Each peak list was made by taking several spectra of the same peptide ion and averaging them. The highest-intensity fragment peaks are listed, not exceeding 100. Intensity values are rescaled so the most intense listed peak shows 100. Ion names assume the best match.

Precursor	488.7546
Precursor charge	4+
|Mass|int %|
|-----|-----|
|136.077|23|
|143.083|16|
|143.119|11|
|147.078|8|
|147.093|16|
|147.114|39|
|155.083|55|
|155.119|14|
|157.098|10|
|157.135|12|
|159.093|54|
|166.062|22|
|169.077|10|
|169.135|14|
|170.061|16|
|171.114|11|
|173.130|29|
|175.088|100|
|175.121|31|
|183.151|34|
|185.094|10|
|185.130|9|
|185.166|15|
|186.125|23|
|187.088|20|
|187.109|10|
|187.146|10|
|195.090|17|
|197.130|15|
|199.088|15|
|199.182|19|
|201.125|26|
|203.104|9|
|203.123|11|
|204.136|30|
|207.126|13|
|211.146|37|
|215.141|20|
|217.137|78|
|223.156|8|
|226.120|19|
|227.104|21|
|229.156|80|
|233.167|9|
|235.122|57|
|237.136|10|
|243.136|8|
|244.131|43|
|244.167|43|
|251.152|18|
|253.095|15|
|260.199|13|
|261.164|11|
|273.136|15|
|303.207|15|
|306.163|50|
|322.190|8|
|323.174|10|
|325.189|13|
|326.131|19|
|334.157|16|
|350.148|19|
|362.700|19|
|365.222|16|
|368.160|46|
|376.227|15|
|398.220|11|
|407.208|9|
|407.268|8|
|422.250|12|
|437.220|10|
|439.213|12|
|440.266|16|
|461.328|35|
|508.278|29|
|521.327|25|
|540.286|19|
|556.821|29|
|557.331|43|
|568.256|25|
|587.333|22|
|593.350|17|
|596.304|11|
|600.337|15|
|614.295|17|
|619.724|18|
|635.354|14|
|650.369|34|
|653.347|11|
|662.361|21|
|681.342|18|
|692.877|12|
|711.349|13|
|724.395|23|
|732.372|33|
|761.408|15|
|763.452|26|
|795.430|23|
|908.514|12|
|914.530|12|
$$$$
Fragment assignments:
| m/z | ion |
|---|---|
| 147.11 | y1 |
| 204.14 | y2 |
| 303.21 | y3 |
| 440.27 | y4 |
| 587.33 | y5 |
| 724.40 | y6 |
| 362.70 | y6^2 |
| 795.43 | y7 |
| 398.22 | y7^2 |
| 908.51 | y8 |
| 692.88 | y12^2 |
| 761.41 | y13^2 |
| 540.29 | y14^3 |
| 334.16 | b2 |
| 186.13 | y2-H2O |
| 187.11 | y2-NH3 |
| 422.25 | y4-H2O |
| 306.16 | a2 |
| 159.09 | immonium W |
Call: FWPHDFTLLAHFHVGK
ID confidence: 0.99
Modified residues: none
Calculated monoisotopic mass: 1950.9893 Da

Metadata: The sample under study is from Escherichia coli. Fragmentation was carried out by HCD.